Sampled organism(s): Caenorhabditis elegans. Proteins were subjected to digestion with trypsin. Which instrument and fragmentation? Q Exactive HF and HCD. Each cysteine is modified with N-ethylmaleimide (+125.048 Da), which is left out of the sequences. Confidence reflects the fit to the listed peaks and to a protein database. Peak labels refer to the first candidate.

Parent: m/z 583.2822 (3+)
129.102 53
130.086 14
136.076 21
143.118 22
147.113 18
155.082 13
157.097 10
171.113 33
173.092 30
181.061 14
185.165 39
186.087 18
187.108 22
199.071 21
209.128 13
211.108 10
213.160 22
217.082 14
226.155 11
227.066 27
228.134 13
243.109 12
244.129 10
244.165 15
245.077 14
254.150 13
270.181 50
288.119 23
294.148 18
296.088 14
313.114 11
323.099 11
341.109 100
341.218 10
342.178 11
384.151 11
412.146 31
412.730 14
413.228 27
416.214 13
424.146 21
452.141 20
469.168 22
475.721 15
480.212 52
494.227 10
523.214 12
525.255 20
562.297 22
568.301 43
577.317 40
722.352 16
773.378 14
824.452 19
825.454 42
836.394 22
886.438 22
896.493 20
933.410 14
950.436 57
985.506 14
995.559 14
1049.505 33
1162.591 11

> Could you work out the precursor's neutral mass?
1746.825 Da, obtained as 3 × (m/z − 1.00728).

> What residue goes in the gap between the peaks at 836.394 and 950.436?
The separation is 114.042, consistent with asparagine (N) at residue mass 114.043.

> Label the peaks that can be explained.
{"129.102": "y1-18", "130.086": "y1-17", "147.113": "y1", "217.082": "a2", "227.066": "b2-18", "228.134": "internal-AGV", "243.109": "internal-NAG", "245.077": "b2", "270.181": "internal-GVI", "294.148": "y2", "341.109": "b3-18", "341.218": "internal-AGVI", "342.178": "internal-NAGV", "412.146": "b4-18", "416.214": "y4-64", "469.168": "b5-18", "475.721": "y7^2", "480.212": "y4", "525.255": "y8^2", "722.352": "y5", "836.394": "y6", "886.438": "y7-64", "933.410": "y7-17", "950.436": "y7", "985.506": "y8-64", "1049.505": "y8", "1162.591": "y9"}

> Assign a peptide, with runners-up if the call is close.
EDNAGVIVNNK(+114.04)GEM(+15.99)K
Assignment confidence: 0.99
Lower-ranked matches: n/a

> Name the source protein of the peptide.
Large ribosomal subunit protein uL14 (rpl-23, P48158), residues 99 to 113.

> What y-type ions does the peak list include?
y1, y2, y4, y5, y6, y7, y8 and y9.